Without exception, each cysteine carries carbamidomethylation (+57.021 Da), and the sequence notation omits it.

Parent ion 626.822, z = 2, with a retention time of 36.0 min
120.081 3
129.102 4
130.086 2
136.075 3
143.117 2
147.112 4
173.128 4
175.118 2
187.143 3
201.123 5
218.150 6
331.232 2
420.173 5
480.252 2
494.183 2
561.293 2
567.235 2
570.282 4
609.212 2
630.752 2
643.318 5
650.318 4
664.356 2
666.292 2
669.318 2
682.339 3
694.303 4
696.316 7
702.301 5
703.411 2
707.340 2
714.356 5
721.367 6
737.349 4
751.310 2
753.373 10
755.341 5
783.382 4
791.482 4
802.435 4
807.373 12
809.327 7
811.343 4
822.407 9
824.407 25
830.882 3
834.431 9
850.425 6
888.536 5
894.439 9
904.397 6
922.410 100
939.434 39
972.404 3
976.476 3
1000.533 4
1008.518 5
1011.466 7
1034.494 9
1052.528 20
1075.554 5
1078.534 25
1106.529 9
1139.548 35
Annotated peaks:
147.112: y1
218.150: y2
331.232: y3
682.339: y6
753.373: y7
824.407: y8
939.434: y9
1052.528: y10
1139.548: y11
570.282: y11++
201.123: b2
807.373: b8
922.410: b9
1106.529: b11
129.102: y1-H2O
130.086: y1-NH3
1034.494: y10-H2O
904.397: b9-H2O
173.128: a2
1078.534: a11
Peptide: LSLDAAVDDIAK and a sodium ion in place of a proton (+21.982 Da), position not fixed by the fragments
Confidence in the match: 90%

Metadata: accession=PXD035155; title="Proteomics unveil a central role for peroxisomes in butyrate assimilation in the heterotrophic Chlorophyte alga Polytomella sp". Biological source: Polytomella sp. SAG 198.80. Total cell proteins stacked in 12% SDS-PAGE, in-gel trypsin digestion; nanoLC-MS/MS on Ultimate 3000 RSLCnano with C18 column (80 min gradient) and Q Exactive HF; label-free MS1 quantification. Conditions of this sample: strain: SAG 198.80; material: cells; medium: HBP medium with butyrate (1 gC/L); time: exponential growth phase. Digestion enzyme: trypsin. For these measurements the instrument was Q Exactive HF.